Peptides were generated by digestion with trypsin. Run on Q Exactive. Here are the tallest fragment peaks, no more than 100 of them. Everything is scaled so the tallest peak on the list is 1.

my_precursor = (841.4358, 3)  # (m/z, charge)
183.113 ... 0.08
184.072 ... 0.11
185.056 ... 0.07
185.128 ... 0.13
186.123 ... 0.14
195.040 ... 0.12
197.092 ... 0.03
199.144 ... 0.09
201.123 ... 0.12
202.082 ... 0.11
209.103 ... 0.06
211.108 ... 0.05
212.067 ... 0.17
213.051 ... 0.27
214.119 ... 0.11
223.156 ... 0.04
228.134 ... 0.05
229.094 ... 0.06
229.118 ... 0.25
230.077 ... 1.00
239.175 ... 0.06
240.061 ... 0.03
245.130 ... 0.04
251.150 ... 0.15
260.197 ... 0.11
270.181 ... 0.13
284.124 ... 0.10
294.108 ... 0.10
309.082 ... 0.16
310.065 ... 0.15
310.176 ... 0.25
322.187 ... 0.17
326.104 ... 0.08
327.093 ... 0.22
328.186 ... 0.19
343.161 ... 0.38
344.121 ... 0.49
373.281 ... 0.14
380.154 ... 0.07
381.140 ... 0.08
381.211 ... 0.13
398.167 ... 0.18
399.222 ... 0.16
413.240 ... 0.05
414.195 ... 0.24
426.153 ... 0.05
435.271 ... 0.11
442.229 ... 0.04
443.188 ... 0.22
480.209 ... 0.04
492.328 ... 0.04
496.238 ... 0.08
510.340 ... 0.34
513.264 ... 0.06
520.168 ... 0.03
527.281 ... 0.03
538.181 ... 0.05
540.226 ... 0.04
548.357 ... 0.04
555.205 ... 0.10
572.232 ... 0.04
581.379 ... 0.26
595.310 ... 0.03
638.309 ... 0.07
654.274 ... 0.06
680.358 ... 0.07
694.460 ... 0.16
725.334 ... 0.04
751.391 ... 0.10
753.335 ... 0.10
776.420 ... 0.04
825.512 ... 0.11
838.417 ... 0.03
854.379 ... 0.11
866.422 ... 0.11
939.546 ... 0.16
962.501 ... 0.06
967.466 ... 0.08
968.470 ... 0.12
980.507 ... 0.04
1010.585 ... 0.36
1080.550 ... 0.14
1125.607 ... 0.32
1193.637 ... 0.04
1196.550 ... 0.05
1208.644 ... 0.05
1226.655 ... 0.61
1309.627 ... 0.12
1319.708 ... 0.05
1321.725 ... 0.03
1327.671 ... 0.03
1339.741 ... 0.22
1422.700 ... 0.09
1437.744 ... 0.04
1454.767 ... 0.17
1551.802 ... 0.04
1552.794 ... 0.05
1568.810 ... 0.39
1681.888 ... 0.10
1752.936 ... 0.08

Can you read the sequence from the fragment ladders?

Precursor m/z 841.4358, charge 3+, neutral mass 2521.286 Da.

Here is the y series, read from the C-terminus and starting from water plus a proton (19.018):
y2 260.197: +241.179 = a gap that could be K + L/I
y3 373.281: +113.084 = L/I
y4 510.340: +137.059 = H
y5 581.379: +71.039 = A
y6 694.460: +113.081 = L/I
y8 939.546: +245.086 = a gap that could be M + N
y9 1010.585: +71.039 = A
y10 1125.607: +115.022 = D
y11 1226.655: +101.048 = T
y12 1339.741: +113.086 = L/I
y13 1454.767: +115.026 = D
y14 1568.810: +114.043 = N
y15 1681.888: +113.078 = L/I
y16 1752.936: +71.048 = A
Gap from the last y ion to MH+: 769.36 = unidentified residues

b series (read from the N-terminus; start 1.007, a proton):
b2 230.077: +229.070 = a gap that could be D + N
b3 344.121: +114.044 = N
b4 443.188: +99.067 = V
b5 572.232: +129.044 = E

Given the precursor mass, the b ion at 572.232 and the y ion at 1752.936 break bonds that are 198.13 apart: perhaps V + V

These singly charged ions give only part of the sequence: [229.070 Da]NVE[198.13 Da]ALNDLTDA[245.086 Da]LAHL[241.179 Da]. Read L as L or I.

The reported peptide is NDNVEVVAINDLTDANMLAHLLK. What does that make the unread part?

Gap 229.070 -> ND (229.070)
Gap 198.13 -> VV (198.137)
Gap 245.086 -> NM (245.083)
Gap 241.179 -> LK (241.179)
Peptide mass: 2521.285 Da (calculated).

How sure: 0.99
Peak assignments:
- 230.077: b2
- 1226.655: y11
- 344.121: b3
- 1568.810: y14
- 343.161: internal NVE
- 1010.585: y9
- 510.340: y4
- 1125.607: y10
- 213.051: b2-17
- 581.379: y5
- 310.176: internal VEV-18
- 229.118: internal VE
- 414.195: internal AIND
- 327.093: b3-17
- 443.188: b4
- 1339.741: y12
- 328.186: internal VEV
- 1454.767: y13
- 322.187: internal LAH
- 212.067: b2-18
- 939.546: y8
- 694.460: y6
- 399.222: internal EVVA
- 251.150: internal HL
- 373.281: y3
- 186.123: internal NV-28
- 270.181: internal VVA
- 185.128: internal AI
- 201.123: internal VE-28
- 202.082: a2
- 214.119: internal NV
- 435.271: internal LAHL
- 260.197: y2
- 555.205: b5-17
- 753.335: b7-17
- 1681.888: y15
- 199.144: internal VV
- 1752.936: y16
- 654.274: b6-17
- 209.103: internal AH
- 228.134: internal IN
- 211.108: internal VE-18
- 1208.644: y11-18
- 492.328: y4-18
- 572.232: b5
- 1437.744: y13-17
- 245.130: internal ML
- 442.229: internal NVEV
- 223.156: internal HL-28
- 1321.725: y12-18